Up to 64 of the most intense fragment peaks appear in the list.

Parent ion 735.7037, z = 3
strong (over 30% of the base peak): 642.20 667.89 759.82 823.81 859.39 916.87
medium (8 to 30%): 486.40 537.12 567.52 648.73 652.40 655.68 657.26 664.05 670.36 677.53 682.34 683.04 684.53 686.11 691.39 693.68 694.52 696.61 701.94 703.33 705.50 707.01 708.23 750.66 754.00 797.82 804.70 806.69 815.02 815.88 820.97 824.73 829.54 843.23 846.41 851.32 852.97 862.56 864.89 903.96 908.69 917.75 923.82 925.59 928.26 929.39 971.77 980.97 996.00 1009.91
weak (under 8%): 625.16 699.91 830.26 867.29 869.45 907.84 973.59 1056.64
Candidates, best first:
  TSGQDAQSMNITAGKAVAEAVR | 90%
Mods: none; Formula: C89H153N29O34S; Precursor mass error: +1.7 ppm; Share of listed intensity explained: 25%; Backbone bonds with an ion: 5 of 21; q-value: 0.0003; Observed mass: 2204.089 Da; Residues the ladder does not order: T1-Q4, S8-I11, T12-R22
Peak identities: 537.12 y11++ | 759.82 y15++ | 823.81 y16++ | 859.39 y17++ | 916.87 y18++

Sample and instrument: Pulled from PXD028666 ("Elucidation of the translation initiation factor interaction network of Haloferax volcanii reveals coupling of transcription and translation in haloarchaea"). Derived from Haloferax volcanii. Conditions of this sample: material: cytoplasmic extract, nickel affinity eluate; extract: His6-tag co-affinity isolation, tryptic digest. Proteins were digested with trypsin. Acquisition details: instrument LTQ Orbitrap Velos, fragmentation CID. Expect fragment mass errors of up to 0.5 m/z.